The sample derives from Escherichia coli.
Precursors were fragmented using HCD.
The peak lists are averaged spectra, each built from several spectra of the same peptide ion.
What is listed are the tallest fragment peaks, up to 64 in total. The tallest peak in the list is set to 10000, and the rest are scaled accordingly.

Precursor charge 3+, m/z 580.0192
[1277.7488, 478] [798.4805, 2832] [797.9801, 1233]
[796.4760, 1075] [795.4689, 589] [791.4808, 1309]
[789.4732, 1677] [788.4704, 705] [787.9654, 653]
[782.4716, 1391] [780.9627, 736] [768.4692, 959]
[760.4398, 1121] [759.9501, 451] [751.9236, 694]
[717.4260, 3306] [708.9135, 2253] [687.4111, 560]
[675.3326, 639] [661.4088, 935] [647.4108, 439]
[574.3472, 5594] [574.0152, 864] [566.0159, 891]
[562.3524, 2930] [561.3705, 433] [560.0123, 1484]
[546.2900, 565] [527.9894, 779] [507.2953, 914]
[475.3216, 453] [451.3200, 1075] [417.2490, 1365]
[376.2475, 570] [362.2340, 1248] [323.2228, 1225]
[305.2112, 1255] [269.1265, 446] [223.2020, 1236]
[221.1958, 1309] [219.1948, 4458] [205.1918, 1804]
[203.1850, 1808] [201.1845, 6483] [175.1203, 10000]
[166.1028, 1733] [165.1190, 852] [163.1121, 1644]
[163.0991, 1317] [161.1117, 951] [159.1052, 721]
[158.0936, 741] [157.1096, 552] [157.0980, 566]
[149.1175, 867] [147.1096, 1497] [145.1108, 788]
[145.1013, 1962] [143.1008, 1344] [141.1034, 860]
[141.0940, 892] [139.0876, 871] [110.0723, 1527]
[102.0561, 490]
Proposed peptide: [iTRAQ8plex]-GIK[iTRAQ8plex]REEIER (prob. 99%)
Calculated monoisotopic mass: 1737.0358 Da | Share of listed intensity explained: 28%
Fragment ions: 175.1203 [y1], 574.3472 [precursor-NH3 3+], 782.4716 [b8 2+], 417.2490 [y3], 305.2112 [whole tag], 362.2340 [b1], 661.4088 [b6 2+], 574.0152 [precursor-H2O 3+], 158.0936 [y1-NH3], 675.3326 [y5], 546.2900 [y4], 157.1096 [y1-H2O], 102.0561 [imm(E)], 475.3216 [b2]